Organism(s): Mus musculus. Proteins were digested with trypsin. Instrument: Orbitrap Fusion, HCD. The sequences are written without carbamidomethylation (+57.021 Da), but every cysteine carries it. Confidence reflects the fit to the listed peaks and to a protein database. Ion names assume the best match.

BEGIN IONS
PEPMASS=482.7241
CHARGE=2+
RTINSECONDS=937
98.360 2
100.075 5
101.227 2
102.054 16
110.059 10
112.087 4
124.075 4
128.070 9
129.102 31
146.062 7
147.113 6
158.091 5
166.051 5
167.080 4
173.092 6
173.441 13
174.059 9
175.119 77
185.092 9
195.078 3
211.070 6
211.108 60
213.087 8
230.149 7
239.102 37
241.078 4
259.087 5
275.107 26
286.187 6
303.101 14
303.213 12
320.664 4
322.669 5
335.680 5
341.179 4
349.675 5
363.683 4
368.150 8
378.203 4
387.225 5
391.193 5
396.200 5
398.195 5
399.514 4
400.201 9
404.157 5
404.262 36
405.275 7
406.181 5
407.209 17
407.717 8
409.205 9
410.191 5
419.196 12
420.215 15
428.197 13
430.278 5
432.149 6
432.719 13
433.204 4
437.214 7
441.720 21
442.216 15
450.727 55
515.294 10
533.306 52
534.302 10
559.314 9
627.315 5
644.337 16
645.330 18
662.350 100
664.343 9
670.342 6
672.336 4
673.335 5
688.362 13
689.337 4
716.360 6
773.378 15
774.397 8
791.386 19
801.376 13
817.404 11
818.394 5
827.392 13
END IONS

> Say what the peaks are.
| m/z | ion |
|---|---|
| 102.054 | imm E |
| 112.087 | imm R-NH3 |
| 146.062 | a1 |
| 158.091 | y1-NH3 |
| 174.059 | b1 |
| 175.119 | y1 |
| 230.149 | internal TK |
| 239.102 | b2-CH4SO |
| 275.107 | a2 |
| 286.187 | y2-NH3 |
| 303.101 | b2 |
| 303.213 | y2 |
| 322.669 | y5-H2O²⁺ |
| 396.200 | y6²⁺ |
| 404.262 | y3 |
| 432.149 | b3 |
| 450.727 | parent-CH4SO²⁺ |
| 515.294 | y4-H2O |
| 533.306 | y4 |
| 644.337 | y5-H2O |
| 645.330 | y5-NH3 |
| 662.350 | y5 |
| 773.378 | y6-H2O |
| 791.386 | y6 |

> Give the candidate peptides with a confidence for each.
(+26)-M(ox)EEETKR
P(correct): 0.90
Competing matches: none

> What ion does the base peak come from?
m/z 662.350 is identified as y5, representing the last 5 residues (EETKR), charge 1+.

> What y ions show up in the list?
y1, y2, y3, y4, y5 and y6.

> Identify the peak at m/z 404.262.
The signal at m/z 404.262 is annotated y3: the last 3 residues (TKR), charge 1+.

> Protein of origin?
Phosphatidylinositol transfer protein alpha isoform (Pitpna, P53810), residues 247 to 253.